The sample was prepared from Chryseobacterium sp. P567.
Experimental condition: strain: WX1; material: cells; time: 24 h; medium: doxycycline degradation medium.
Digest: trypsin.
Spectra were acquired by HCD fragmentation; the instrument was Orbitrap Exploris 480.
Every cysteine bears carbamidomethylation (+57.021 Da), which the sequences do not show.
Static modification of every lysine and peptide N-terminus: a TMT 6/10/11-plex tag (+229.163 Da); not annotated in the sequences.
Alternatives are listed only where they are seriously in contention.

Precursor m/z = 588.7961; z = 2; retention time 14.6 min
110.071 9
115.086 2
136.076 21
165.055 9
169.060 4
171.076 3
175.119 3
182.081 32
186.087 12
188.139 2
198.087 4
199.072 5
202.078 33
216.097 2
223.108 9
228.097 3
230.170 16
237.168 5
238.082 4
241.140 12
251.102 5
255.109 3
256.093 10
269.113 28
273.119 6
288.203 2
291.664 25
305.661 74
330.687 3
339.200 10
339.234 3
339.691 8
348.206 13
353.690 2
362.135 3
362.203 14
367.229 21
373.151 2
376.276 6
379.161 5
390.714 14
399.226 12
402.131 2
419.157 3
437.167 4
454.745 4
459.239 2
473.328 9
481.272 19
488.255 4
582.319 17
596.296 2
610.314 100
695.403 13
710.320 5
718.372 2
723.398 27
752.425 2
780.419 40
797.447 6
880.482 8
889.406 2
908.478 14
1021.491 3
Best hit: HNEIGQSY
Confidence: 99%
Chemical formula: C48[13C]4H78N13[15N]O17
Explained intensity: 59%
Bond coverage: 7 of 7
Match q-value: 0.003
Neutral mass: 1175.578 Da
Cleavage: one end was not made by the enzyme
Assigned peaks:
b3	610.314
b5	780.419
y1	182.081
y2	269.113
b4	723.398
imm. Y	136.076
b1	367.229
b2	481.272
a3	582.319
cleaved tag	230.170
b6	908.478
b4^2	362.203
b5^2	390.714
a4	695.403
GQ internal	186.087
imm. H	110.071
a6	880.482
GQS internal	273.119
y2-H2O	251.102
y3-H2O	379.161
b6^2	454.745
y4-NH3	437.167
QS-H2O internal	198.087
a1	339.234
GQS-H2O internal	255.109
QS internal	216.097
a5	752.425
b4-NH3^2	353.690